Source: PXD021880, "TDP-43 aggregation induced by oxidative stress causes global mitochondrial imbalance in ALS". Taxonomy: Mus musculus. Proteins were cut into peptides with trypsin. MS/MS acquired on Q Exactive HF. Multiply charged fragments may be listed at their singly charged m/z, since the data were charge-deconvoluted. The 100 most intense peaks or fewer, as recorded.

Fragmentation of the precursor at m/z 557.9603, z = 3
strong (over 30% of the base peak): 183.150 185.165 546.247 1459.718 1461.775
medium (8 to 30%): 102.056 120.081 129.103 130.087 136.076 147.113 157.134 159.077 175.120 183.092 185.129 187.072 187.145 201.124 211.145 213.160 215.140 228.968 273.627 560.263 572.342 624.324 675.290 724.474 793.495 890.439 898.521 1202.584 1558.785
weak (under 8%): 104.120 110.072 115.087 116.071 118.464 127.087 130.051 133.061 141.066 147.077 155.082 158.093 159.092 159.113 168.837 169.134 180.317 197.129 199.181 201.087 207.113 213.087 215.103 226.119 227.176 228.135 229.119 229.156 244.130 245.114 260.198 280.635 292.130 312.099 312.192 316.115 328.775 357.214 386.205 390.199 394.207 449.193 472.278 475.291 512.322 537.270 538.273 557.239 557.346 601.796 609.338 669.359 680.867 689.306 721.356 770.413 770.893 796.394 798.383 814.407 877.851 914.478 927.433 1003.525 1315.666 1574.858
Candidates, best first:
- IVLRLEC[Propionamide]VEPNC[Carbamidomethyl]R (good)
Theoretical neutral mass: 1670.8596 Da
Error: -0.3 ppm
Explained intensity: 30%
Backbone bonds with an ion: 8 of 12
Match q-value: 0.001
Protein match: Large ribosomal subunit protein eL42 (Rpl36a, P83882)
Taxon: Mus musculus
Observed mass: 1670.859 Da
Residues whose order the peaks leave open: L3-E6, N11-C12
Identified fragments: y11 1459.72, y4 546.25, a2 185.17, y12 1558.79, b2 213.16, immonium E 102.06, b6 724.47, b7 898.52, y5 675.29, y1 175.12, y4++ 273.63, internal LRLE 512.32, y11-H2O++ 721.36, y1-NH3 158.09, y3 449.19, y12-H2O++ 770.89